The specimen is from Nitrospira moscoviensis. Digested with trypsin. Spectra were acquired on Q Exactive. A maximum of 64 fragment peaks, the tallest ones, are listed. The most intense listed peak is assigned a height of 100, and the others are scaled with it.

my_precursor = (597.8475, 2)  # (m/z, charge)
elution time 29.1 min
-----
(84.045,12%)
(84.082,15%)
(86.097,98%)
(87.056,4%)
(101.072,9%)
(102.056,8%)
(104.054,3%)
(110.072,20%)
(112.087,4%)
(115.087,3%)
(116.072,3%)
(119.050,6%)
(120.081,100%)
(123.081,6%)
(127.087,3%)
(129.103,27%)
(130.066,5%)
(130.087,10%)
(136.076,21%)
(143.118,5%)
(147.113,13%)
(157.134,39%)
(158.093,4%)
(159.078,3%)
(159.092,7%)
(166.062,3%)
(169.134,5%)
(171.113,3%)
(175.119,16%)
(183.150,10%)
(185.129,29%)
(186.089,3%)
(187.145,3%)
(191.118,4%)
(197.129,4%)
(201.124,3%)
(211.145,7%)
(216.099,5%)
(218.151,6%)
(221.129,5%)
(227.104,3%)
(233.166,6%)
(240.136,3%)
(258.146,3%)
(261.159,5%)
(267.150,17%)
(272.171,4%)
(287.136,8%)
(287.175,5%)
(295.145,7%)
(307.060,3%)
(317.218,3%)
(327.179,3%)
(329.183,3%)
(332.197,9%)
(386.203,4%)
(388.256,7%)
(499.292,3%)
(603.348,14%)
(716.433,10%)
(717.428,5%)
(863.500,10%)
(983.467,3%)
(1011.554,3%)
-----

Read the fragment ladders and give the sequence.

Converting the precursor at m/z 597.8475 (2+) to neutral mass gives 1193.680 Da.

y ions, from the C-terminus, starting at water plus a proton (19.018):
y1 147.113: +128.095 = K
y2 218.151: +71.038 = A
y3 317.218: +99.067 = V
y4 388.256: +71.038 = A
y6 603.348: +215.092 = possibly N + T, or Q + S
y7 716.433: +113.085 = L/I
y8 863.500: +147.067 = F
End of the y ladder to MH+: 331.19 = an unread stretch

The b ions, taken from the N-terminus, build up from a proton (1.007):
b2 185.129: +184.122 = possibly A + L/I
b3 332.197: +147.068 = F

Putting the steps together: {184.122}FFL{215.092}AVAK. This is not a full sequence. Leu and Ile weigh the same, so both are written L.

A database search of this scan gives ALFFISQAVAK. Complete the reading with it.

- AL: calculated 184.121, observed 184.122
- SQ: calculated 215.091, observed 215.092
Calculated mass 1193.681 Da; observed 1193.680 Da.

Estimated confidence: secure, 99%
Peak labels:
147.113 → y1 +K
218.151 → y2 +A
317.218 → y3 +V
388.256 → y4 +A
603.348 → y6 +SQ
716.433 → y7 +I
863.500 → y8 +F
185.129 → b2 +AL
332.197 → b3 +F
129.103 → y1-H2O
130.087 → y1-NH3
201.124 → y2-NH3
499.292 → y5-NH3
157.134 → a2
143.118 → internal AV-CO
171.113 → internal AV
216.099 → internal SQ
233.166 → internal LF-CO
261.159 → internal LF
267.150 → internal FF-CO
287.136 → internal SQA
295.145 → internal FF
329.183 → internal ISQ
386.203 → internal SQAV
84.045 → imm(Q-NH3)
84.082 → imm(K-NH3)
86.097 → imm(L/I)
101.072 → imm(Q)
120.081 → imm(F)